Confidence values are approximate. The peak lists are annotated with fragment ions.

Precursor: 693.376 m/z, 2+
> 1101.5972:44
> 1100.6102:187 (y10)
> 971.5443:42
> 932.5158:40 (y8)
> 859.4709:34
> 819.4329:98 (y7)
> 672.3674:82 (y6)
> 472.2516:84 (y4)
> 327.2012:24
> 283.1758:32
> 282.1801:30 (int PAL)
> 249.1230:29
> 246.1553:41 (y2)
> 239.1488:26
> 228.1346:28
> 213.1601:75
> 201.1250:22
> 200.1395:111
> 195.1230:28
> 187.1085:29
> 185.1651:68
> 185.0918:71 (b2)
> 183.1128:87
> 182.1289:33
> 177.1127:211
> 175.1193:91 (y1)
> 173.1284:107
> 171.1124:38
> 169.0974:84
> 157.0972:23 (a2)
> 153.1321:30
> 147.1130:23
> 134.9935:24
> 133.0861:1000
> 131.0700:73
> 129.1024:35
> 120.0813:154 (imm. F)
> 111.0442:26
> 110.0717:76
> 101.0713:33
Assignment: SPTPALFSLPEAR
Assignment confidence: almost certain
Mods: none; Formula: C63H100N16O19; Monoisotopic mass: 1384.7351 Da; Share of listed intensity explained: 27%; Cleavages seen: 8 of 12; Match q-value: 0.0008; From protein: THO complex subunit 1 (Thoc1, Q8R3N6); Protein positions: 2-14; Protein's organism: Mus musculus; Measured neutral mass: 1384.737 Da

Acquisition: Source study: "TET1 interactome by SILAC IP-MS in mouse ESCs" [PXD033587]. Species sampled: Mus musculus. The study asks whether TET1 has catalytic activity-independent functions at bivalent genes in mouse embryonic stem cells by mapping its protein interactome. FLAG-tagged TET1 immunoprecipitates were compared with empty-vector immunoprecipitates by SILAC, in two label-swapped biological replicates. Conditions of this sample: material: embryonic stem cells; silac mix: Tet1 FLAG IP (light) vs empty vector IP (heavy). Proteolysis: trypsin. Peptides were fragmented with HCD and the spectra were recorded on LTQ Orbitrap Velos.